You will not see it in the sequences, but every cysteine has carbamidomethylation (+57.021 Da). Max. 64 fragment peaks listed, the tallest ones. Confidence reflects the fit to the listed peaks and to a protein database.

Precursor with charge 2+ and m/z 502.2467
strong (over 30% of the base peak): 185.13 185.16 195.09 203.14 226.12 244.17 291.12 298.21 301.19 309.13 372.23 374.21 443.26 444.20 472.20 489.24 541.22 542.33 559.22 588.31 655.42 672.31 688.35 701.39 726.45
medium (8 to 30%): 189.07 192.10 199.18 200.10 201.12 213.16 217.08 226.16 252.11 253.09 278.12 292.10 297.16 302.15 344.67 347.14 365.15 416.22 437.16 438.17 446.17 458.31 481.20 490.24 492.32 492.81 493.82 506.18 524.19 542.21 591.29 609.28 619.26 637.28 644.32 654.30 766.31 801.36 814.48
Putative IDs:
1) GHNYSLEAL, probability 0.99
Formula: C44H66N12O15
Mass error: +1.8 ppm
Bonds covered: 6 of 8
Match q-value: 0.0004
Specificity: one end was not made by the enzyme
Order taken from the database: G1-H2, A8-L9
Fragment ions: 195.09: b2, 203.14: y2, 309.13: b3, 185.13: y2-H2O, 541.22: b5-H2O, 559.22: b5, 291.12: b3-H2O, 672.31: b6, 472.20: b4, 444.20: a4, 801.36: b7, 654.30: b6-H2O, 347.14: int. NYS-H2O, 292.10: b3-NH3, 644.32: a6, 365.15: int. NYS

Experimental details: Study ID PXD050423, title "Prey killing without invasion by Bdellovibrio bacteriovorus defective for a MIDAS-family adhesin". The sample: organism: Escherichia coli prey with Bdellovibrio bacteriovorus predator; strain: B. bacteriovorus HD100 Δbd0875 on E. coli S17-1; material: empty bdelloplasts enriched by Percoll gradient; genotype: predator deletion of bd0875 (MIDAS adhesin). Enzymatic digestion was performed using trypsin. The measurements used Q Exactive as the mass spectrometer and HCD for fragmentation.